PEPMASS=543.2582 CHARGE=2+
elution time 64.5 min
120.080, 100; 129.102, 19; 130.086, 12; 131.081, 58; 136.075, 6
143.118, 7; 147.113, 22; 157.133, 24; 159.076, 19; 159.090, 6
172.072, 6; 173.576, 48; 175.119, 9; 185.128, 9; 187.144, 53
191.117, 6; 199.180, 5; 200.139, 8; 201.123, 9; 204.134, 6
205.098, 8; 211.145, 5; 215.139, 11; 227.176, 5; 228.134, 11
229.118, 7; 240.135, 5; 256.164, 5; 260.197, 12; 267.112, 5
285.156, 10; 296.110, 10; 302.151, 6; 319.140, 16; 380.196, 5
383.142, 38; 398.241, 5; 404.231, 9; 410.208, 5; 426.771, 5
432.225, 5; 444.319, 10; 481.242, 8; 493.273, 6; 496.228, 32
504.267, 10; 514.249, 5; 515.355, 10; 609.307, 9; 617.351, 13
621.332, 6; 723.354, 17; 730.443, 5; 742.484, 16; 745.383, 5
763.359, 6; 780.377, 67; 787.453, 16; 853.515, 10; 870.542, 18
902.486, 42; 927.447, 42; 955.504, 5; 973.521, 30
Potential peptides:
1. SAVGKM(ox)LSC(mmts)K [98%]
Mods: oxidation on M6 and methylthio (MMTS) blocking on C9 | Elemental formula: C43H80N12O14S3 | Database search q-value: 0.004
Fragment annotation: 147.113 y1, 296.110 y2, 383.142 y3, 496.228 y4, 927.447 y8, 159.076 b2, 129.102 y1-H2O, 130.086 y1-NH3, 240.135 b3-H2O, 131.081 a2, 228.134 int. AVG, 432.225 int. VGKM(ox)

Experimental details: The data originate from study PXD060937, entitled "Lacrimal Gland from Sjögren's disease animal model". Sample source (organism): Mus musculus. Sample details: material: lacrimal gland; strain: BALB/c; health: healthy control; time: 38 weeks of age; extract: urea lysate, S-Trap tryptic digest. The sample was digested using trypsin. The instrument in this experiment was Orbitrap Fusion ETD; ions were fragmented by HCD.